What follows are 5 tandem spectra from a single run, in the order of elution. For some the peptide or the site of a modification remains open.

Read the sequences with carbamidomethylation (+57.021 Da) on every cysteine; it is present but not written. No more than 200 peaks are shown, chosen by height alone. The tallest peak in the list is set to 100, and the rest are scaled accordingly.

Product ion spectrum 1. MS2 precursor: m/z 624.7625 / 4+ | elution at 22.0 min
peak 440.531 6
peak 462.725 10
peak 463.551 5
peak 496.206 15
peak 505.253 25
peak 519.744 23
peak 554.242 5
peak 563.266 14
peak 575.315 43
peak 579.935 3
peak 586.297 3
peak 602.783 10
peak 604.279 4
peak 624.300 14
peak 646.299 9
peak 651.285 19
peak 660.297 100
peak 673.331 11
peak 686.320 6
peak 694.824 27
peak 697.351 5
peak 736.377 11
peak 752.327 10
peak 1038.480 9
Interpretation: AQS(ph)VSLEGSAPSPS(ph)PMHSHHHR (prob. 20%); else AQS(ph)VSLEGSAPS(ph)PSPMHSHHHR (prob. 20%); else AQSVS(ph)LEGSAPSPS(ph)PMHSHHHR (prob. 15%); else AQSVS(ph)LEGSAPS(ph)PSPMHSHHHR (prob. 15%)
Measured neutral mass: 2495.021 Da
Assigned peaks (best match):
496.206 y12(3+)
519.744 y8(2+)
586.297 y4
602.783 y10-H3PO4(2+)
646.299 y11-H3PO4(2+)
673.331 y5
694.824 y12-H3PO4(2+)
697.351 b7-H3PO4
1038.480 y8

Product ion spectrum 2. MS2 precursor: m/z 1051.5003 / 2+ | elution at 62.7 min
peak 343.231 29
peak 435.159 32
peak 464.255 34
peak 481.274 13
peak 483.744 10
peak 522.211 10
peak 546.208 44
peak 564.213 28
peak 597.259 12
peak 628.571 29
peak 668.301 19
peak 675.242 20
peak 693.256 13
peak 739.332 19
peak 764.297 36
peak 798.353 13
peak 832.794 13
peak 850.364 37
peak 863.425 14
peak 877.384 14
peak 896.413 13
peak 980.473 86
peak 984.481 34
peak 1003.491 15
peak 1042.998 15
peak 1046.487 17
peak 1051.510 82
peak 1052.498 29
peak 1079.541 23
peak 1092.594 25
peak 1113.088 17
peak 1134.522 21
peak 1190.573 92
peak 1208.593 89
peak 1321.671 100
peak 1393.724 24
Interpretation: QMGYTEAIEVIQAASS(ph)PVK (prob. 80%); else QMGYTEAIEVIQAAS(ph)SPVK (prob. 10%)
Protein: Nuclear factor NF-kappa-B p105 subunit (NFKB1, P19838) | Protein's organism: Homo sapiens | Measured neutral mass: 2100.986 Da
Assigned peaks (best match):
343.231 y3
564.213 b5-NH3
597.259 y5
668.301 y6
693.256 b6-NH3
739.332 y7
850.364 y8-NH3
980.473 y9
1079.541 y10
1190.573 y11-H2O
1208.593 y11
1321.671 y12

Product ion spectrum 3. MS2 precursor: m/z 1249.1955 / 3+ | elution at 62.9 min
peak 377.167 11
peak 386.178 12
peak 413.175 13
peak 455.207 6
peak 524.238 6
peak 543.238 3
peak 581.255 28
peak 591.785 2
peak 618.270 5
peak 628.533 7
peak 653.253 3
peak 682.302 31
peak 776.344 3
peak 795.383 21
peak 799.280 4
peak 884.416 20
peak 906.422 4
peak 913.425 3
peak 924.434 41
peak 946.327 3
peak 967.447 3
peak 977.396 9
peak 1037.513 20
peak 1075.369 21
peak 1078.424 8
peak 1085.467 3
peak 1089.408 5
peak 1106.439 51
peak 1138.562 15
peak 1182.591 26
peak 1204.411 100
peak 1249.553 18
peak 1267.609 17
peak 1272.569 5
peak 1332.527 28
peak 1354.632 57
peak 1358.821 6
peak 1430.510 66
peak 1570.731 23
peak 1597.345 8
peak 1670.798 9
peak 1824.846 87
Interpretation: RNDS(ph)YTEEEPEWFSAGPTSQSETIELTGFDDK (prob. 95%); else RNDSYT(ph)EEEPEWFSAGPTSQSETIELTGFDDK (prob. 5%)
Modifications: phosphorylation on S4 | Calculated monoisotopic mass: 3744.5629 Da | Error: +0.5 ppm | Protein: Eukaryotic translation initiation factor 4E transporter (EIF4ENIF1, Q9NRA8) | Protein's organism: Homo sapiens | Measured neutral mass: 3744.565 Da
Assigned peaks (best match):
377.167 y3
386.178 b3
524.238 y4
581.255 y5
682.302 y6
795.383 y7
799.280 b6-H2O
884.416 y16(2+)
906.422 y8-H2O
924.434 y8
946.327 b7
977.396 b8-H3PO4
1037.513 y9
1075.369 b8
1106.439 b9-H3PO4
1138.562 y10
1204.411 b9
1267.609 y11
1332.527 b11-H3PO4
1354.632 y12
1430.510 b11
1824.846 y17

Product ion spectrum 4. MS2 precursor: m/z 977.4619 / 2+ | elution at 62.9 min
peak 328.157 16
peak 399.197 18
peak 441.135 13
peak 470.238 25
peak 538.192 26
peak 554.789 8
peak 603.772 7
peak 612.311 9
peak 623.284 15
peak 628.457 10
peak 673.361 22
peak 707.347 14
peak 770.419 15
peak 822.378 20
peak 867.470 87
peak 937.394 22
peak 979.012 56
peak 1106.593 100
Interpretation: (pyro)-QMS(ph)EPIVPAAPPPPQGFK (prob. 90%)
Modifications: cyclisation to pyroglutamate on the N-terminus and phosphorylation on S3 | Calculated monoisotopic mass: 1952.9107 Da | Error: -0.8 ppm | Protein: ETS translocation variant 5 (ETV5, P41161) | Protein's organism: Homo sapiens | Measured neutral mass: 1952.909 Da
Assigned peaks:
441.135 b4-H3PO4
538.192 b5-H3PO4
673.361 y6
770.419 y7
867.470 y8
1106.593 y11

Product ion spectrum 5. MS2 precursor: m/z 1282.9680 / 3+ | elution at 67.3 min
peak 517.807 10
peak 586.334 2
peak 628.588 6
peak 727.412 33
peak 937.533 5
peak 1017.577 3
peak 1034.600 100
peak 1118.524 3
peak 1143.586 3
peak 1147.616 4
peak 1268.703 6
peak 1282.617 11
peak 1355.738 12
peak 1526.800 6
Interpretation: FTSSQTQSPTPPKPPS(ph)PSFELGLSSFPPLPGAAGNLK (prob. 15%); else FTSSQTQS(ph)PTPPKPPSPSFELGLSSFPPLPGAAGNLK (prob. 15%); else FTSSQTQSPT(ph)PPKPPSPSFELGLSSFPPLPGAAGNLK (prob. 10%)
Measured neutral mass: 3845.882 Da
Assigned peaks (best match):
517.807 y11(2+)
727.412 y8
1017.577 y11-NH3
1034.600 y11
1268.703 y13
1355.738 y14

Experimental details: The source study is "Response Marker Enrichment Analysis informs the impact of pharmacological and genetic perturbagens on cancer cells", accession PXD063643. Biological source: Homo sapiens. Experimental condition: strain: P31/FUJ; material: acute myeloid leukaemia cell line cells; health: acute myeloid leukaemia; treatment: cytarabine; dose: 2 µM; time: 24 h; extract: phosphopeptide enrichment (TiO2). enzyme=trypsin. MS instrument: Q Exactive.